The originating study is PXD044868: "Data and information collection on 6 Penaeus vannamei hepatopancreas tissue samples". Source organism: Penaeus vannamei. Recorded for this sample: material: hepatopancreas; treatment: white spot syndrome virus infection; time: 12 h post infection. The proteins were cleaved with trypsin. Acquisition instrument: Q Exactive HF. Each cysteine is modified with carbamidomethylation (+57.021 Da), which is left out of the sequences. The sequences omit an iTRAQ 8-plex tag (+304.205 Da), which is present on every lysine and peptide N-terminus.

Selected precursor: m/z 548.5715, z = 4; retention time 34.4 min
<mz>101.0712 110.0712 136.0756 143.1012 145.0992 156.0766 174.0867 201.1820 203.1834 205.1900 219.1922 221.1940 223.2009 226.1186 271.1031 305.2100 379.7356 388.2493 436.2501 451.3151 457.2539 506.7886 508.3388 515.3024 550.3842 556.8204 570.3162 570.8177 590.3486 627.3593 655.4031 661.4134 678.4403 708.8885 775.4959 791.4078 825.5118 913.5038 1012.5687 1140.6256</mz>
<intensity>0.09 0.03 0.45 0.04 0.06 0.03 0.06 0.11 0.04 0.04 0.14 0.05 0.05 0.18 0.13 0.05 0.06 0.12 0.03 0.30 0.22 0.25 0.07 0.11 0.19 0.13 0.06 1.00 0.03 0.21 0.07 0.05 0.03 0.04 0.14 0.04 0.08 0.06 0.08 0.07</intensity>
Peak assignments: 101.07 (Imm-Q); 136.08 (Imm-Y); 226.12 (internal PQ); 305.21 (tag ion); 379.74 (y4-NH3++); 388.25 (y4++); 451.32 (y1); 457.25 (b5++); 506.79 (b6++); 550.38 (y2); 570.82 (b7++); 590.35 (b2); 627.36 (b8++); 661.41 (y3-NH3); 678.44 (y3); 708.89 (b9++); 775.50 (y4); 913.50 (b5); 1012.57 (b6); 1140.63 (b7)
Candidate sequences:
- REPPEVQIYPQVK: 0.99
Modified residues: only the fixed ones | Molecular formula: C86[13C]14H163N25[15N]2O27 | Calculated mass: 2190.2622 Da | Mass error: -2.4 ppm | Cleavages seen: 9 of 12 | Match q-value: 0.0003 | Protein's organism: Penaeus vannamei | Measured neutral mass: 2190.257 Da